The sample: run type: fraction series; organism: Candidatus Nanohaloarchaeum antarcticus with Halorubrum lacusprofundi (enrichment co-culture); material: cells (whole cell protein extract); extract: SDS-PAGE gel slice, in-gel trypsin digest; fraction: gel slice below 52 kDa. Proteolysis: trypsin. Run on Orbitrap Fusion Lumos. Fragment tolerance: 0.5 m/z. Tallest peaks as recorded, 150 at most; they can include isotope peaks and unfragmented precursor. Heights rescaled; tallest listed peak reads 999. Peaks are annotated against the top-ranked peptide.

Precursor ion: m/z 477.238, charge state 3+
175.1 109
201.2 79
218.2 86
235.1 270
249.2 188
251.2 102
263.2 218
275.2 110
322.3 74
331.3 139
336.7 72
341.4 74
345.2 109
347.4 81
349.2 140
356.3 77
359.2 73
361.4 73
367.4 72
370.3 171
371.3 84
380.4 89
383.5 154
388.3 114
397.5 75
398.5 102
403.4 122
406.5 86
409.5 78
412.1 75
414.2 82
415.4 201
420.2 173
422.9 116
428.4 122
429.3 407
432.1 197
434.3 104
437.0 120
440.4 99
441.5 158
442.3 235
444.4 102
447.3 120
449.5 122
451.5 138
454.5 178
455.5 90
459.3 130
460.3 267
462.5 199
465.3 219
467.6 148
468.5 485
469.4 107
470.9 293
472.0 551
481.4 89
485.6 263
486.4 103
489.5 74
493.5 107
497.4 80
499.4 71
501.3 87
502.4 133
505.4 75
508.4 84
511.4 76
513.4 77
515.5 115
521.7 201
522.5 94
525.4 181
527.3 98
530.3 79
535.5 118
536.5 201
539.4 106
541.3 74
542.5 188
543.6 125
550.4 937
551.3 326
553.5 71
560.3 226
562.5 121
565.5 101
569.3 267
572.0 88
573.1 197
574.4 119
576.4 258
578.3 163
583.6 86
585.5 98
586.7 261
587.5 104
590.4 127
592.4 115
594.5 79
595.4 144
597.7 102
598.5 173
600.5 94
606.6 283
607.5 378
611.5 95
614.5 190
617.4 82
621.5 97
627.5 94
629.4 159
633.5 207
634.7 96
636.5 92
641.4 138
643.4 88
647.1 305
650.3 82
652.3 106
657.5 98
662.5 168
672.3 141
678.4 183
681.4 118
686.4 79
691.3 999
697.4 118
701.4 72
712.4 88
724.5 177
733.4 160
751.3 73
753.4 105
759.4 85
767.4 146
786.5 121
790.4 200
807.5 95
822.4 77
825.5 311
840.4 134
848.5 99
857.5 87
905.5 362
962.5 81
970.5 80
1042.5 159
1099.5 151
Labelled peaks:
m/z 218.2: y2
m/z 331.3: y3
m/z 460.3: y4
m/z 733.4: y6
m/z 848.5: y7
m/z 905.5: y8
m/z 1042.5: y9
m/z 578.3: y10 2+
m/z 647.1: y11 2+
m/z 275.2: b2
m/z 388.3: b3
m/z 525.4: b4
m/z 697.4: b6
m/z 349.2: b6 2+
m/z 857.5: b7
m/z 429.3: b7 2+
m/z 970.5: b8
m/z 1099.5: b9
m/z 550.4: b9 2+
m/z 201.2: y2-NH3
m/z 541.3: b9-H2O 2+
Ranking:
#1 HHLHGDC(+57.02)LELAK - 0.99
PTMs: carbamidomethylation on C7 | Formula: C61H96N20O18S | Matched intensity: 18% | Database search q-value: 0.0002 | Measured neutral mass: 1428.692 Da | Residues the ladder does not order: A11-K12